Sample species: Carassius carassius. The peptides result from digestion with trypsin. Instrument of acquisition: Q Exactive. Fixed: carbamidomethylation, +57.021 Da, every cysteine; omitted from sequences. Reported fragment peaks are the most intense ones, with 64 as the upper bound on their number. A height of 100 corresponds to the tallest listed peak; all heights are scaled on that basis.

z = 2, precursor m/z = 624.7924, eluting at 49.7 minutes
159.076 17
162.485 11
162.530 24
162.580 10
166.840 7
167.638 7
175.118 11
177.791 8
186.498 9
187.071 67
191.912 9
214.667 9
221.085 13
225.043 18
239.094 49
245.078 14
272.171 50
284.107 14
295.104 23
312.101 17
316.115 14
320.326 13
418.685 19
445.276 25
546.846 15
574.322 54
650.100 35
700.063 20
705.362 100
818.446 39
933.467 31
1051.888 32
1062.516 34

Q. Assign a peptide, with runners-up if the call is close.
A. GEEDLMEAQVK 99%

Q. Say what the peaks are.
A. 159.076 (a2) | 187.071 (b2) | 245.078 (int ED) | 316.115 (b3) | 445.276 (y4) | 574.322 (y5) | 705.362 (y6) | 818.446 (y7) | 933.467 (y8) | 1062.516 (y9)

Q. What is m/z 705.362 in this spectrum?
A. m/z 705.362 is labelled y6, which refers to the last 6 residues (MEAQVK), charge 1+.

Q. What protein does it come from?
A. T-complex protein 1 subunit theta (LOC113095391, A0A6P6P7W7, Carassius auratus), residues 271 to 281; the same sequence is also encoded elsewhere (other genes: 3).

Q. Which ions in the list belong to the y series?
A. y4, y5, y6, y7, y8 and y9.

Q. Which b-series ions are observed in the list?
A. b2 and b3.